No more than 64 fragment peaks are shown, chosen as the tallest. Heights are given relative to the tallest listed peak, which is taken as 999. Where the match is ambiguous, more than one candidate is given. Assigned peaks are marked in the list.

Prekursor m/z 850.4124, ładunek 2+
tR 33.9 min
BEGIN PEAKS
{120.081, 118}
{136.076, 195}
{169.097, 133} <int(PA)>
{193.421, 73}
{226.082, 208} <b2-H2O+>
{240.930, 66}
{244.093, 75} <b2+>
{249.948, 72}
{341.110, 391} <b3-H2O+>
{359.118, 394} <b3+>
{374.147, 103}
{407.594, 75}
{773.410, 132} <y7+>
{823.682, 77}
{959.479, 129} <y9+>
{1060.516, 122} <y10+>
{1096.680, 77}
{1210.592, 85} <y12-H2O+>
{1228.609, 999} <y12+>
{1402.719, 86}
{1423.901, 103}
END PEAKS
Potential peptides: {"ENDIPATADGEVAEIR": "90%"}
Elemental formula: C70H114N20O29
Calculated monoisotopic mass: 1698.8061 Da
Error: +2.5 ppm
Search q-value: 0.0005
Stretches of unproven order: E1-N2, P5-A6, A8-D9, G10-R16

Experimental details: The proteins had been digested by trypsin. The peptide ions were fragmented by HCD; the mass spectrometer was Q Exactive HF.